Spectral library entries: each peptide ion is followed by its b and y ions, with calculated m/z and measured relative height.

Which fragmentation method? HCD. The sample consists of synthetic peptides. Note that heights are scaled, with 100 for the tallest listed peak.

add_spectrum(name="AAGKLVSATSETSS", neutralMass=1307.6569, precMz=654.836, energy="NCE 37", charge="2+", peak_list={106.050: (23, "y1"), 143.081: (49, "b2"), 193.082: (100, "y2"), 200.103: (6, "b3"), 294.130: (23, "y3"), 314.195: (2, "b7^2+"), 328.198: (36, "b4"), 349.713: (6, "b8^2+"), 400.237: (7, "b9^2+"), 423.172: (2, "y4"), 441.282: (74, "b5"), 510.204: (1, "y5"), 540.350: (78, "b6"), 558.798: (2, "b12^2+"), 627.382: (27, "b7"), 698.420: (34, "b8"), 799.467: (20, "b9"), 886.499: (11, "b10"), 1015.542: (9, "b11"), 1116.589: (2, "b12")})

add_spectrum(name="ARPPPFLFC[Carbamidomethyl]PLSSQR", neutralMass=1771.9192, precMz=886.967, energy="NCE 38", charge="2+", peak_list={175.119: (39, "y1"), 228.146: (76, "b2"), 303.178: (4, "y2"), 325.198: (4, "b3"), 390.210: (4, "y3"), 463.766: (4, "b8^2+"), 477.242: (7, "y4"), 543.781: (9, "b9^2+"), 666.372: (7, "b6"), 676.345: (9, "y11^2+"), 687.378: (26, "y6"), 724.871: (67, "y12^2+"), 773.398: (30, "y13^2+"), 779.456: (11, "b7"), 847.409: (15, "y7"), 851.448: (2, "y14^2+"), 926.525: (15, "b8"), 994.477: (22, "y8"), 1086.555: (17, "b9"), 1107.562: (13, "y9"), 1254.630: (11, "y10"), 1296.692: (7, "b11"), 1351.683: (41, "y11"), 1383.724: (4, "b12"), 1448.735: (28, "y12"), 1545.788: (100, "y13"), 1598.815: (2, "b14")})

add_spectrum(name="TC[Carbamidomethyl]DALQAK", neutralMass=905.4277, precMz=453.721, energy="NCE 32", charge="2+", peak_list={147.113: (37, "y1"), 218.150: (18, "y2"), 262.086: (18, "b2"), 346.208: (14, "y3"), 377.113: (6, "b3"), 403.197: (18, "y7^2+"), 448.150: (3, "b4"), 459.293: (17, "y4"), 530.330: (34, "y5"), 645.357: (100, "y6"), 805.387: (23, "y7")})

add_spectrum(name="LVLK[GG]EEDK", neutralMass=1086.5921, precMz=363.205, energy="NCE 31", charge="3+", peak_list={147.113: (61, "y1"), 213.160: (45, "b2"), 262.140: (62, "y2"), 391.182: (25, "y3"), 438.227: (14, "y6^2+"), 520.225: (100, "y4"), 762.363: (60, "y5"), 875.447: (12, "y6")})

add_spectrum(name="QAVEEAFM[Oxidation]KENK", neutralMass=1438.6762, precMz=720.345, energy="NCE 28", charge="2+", peak_list={147.113: (20, "y1"), 200.103: (70, "b2"), 261.156: (60, "y2"), 299.171: (60, "b3"), 390.198: (20, "y3"), 428.214: (20, "b4"), 518.293: (20, "y4"), 571.263: (20, "y9^2+"), 620.798: (50, "y10^2+"), 647.293: (20, "b11^2+"), 656.316: (30, "y11^2+"), 665.329: (20, "y5"), 812.397: (50, "y6"), 883.434: (60, "y7"), 1012.477: (60, "y8"), 1141.519: (100, "y9"), 1179.535: (10, "b10"), 1240.588: (60, "y10")})

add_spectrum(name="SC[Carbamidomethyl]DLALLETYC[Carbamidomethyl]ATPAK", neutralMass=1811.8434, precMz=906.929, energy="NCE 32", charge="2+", peak_list={147.113: (11, "y1"), 218.150: (8, "y2"), 248.070: (26, "b2"), 315.203: (69, "y3"), 363.097: (100, "b3"), 416.250: (24, "y4"), 476.181: (25, "b4"), 487.287: (10, "y5"), 547.218: (32, "b5"), 647.318: (18, "y6"), 660.302: (18, "b6"), 773.386: (5, "b7"), 810.381: (16, "y7"), 902.429: (1, "b8"), 911.429: (29, "y8"), 1040.472: (54, "y9"), 1153.556: (61, "y10"), 1266.640: (43, "y11"), 1337.677: (26, "y12"), 1450.761: (5, "y13"), 1565.788: (7, "y14")})